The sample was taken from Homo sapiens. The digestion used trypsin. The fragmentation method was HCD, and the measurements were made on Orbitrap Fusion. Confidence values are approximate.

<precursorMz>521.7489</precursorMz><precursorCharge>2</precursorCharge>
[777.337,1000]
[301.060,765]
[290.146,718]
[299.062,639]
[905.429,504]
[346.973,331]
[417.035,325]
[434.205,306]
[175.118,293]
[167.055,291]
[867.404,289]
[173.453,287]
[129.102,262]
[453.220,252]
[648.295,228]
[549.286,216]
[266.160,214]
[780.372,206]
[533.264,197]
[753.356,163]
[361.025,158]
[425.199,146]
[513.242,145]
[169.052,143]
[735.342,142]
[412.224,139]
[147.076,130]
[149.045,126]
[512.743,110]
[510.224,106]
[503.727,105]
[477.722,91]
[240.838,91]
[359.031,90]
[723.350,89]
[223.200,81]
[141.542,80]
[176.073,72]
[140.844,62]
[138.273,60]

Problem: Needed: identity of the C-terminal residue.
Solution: R = arginine.

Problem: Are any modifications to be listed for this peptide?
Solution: None to report.

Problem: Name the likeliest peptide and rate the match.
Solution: HKEDKDDR
Assignment confidence: 0.99
Next best: none

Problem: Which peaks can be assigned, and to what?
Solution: y1 (175.118); y2 (290.146); y4 (533.264); y5 (648.295); y6 (777.337); y7 (905.429); y7^2 (453.220); b2 (266.160); b4 (510.224); b6 (753.356); b6-H2O (735.342); p-H2O^2 (512.743); p-NH3^2 (513.242)

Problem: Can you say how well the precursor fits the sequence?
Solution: Error in ppm: -0.7 (calculated m/z 521.7492).

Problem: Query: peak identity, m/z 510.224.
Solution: m/z 510.224: b4, the first 4 residues (HKED), charge 1+.

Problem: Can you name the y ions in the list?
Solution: y1, y2, y4, y5, y6 and y7.

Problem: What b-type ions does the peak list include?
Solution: b2, b4 and b6.